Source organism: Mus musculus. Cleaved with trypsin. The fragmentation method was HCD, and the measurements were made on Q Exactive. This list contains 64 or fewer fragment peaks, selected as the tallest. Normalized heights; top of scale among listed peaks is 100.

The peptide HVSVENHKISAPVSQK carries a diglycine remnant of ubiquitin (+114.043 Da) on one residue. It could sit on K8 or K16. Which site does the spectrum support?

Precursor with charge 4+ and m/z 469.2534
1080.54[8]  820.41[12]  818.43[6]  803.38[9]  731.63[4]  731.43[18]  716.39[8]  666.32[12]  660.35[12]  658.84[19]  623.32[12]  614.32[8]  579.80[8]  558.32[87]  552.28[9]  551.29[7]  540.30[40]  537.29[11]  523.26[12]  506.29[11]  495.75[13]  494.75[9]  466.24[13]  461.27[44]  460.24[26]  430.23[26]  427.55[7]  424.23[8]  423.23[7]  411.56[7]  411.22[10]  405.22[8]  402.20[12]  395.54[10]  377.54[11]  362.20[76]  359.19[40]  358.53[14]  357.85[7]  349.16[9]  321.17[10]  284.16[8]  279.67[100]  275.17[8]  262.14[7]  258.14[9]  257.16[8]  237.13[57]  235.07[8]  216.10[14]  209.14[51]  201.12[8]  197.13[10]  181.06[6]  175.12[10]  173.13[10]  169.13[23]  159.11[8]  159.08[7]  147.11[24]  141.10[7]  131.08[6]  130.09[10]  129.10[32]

Localized to K8: HVSVENHK[GG]ISAPVSQK. Localization to K8 is in line with y5^2 at 279.67, y3 at 362.20 and y5 at 558.32; localization to K16 is not.

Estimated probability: 99%
Ions assigned: y1-H2O (129.10), y1-NH3 (130.09), int. SA-CO (131.08), y1 (147.11), int. SA (159.08), int. PV-CO (169.13), int. IS-CO (173.13), int. PV (197.13), int. IS (201.12), a2 (209.14), int. SQ (216.10), b2 (237.13), y2-H2O (257.16), y2-NH3 (258.14), y2 (275.17), y5^2 (279.67), int. PVS (284.16), y3 (362.20), b7^2 (402.20), b4-H2O (405.22), b4 (423.23), y4 (461.27), b8^2 (523.26), b5 (552.28), y5 (558.32), b9^2 (579.80), b10-H2O^2 (614.32), b10^2 (623.32), b11^2 (658.84), b6 (666.32), y7 (716.39), b7 (803.38)